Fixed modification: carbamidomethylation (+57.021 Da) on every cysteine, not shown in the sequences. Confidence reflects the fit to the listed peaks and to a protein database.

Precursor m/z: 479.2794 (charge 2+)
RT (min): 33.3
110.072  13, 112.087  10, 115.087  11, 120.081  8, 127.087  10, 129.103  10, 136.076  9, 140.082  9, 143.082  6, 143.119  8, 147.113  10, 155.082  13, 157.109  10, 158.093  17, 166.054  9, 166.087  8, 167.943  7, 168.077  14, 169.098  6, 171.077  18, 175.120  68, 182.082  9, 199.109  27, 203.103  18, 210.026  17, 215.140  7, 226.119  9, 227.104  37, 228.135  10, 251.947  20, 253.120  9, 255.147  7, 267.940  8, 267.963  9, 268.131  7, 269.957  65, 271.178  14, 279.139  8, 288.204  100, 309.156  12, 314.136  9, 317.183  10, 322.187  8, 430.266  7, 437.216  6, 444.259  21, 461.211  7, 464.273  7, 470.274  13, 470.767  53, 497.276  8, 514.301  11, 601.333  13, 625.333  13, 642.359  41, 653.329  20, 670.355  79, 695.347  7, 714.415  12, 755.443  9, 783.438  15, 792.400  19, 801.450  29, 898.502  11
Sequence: RSLSPELR (secure, 99%)
Elemental formula: C40H72N14O13
Monoisotopic mass: 956.5403 Da
Cleavages seen: 6 of 7
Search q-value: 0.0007
Source protein: Elastin (ELN, P15502)
Protein positions: 619-626
Neutral mass: 956.544 Da
Labelled peaks: 112.087 -> Imm-R-NH3, 157.109 -> y1-H2O, 158.093 -> y1-NH3, 175.120 -> y1, 199.109 -> internal-PE-CO, 227.104 -> internal-PE, 271.178 -> y2-NH3, 288.204 -> y2, 314.136 -> internal-SPE, 444.259 -> b4, 470.274 -> prec-H2O++, 470.767 -> prec-NH3++, 497.276 -> y4-NH3, 514.301 -> y4, 601.333 -> y5, 642.359 -> a6, 653.329 -> b6-NH3, 670.355 -> b6, 714.415 -> y6, 755.443 -> a7, 783.438 -> b7, 801.450 -> y7

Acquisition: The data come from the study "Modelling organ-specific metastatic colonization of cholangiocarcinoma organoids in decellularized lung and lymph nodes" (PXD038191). Sample organism: Homo sapiens. The sample: material: decellularized lung tissue. Digestion protease: trypsin. Recorded with HCD fragmentation (instrument: Orbitrap Fusion Lumos).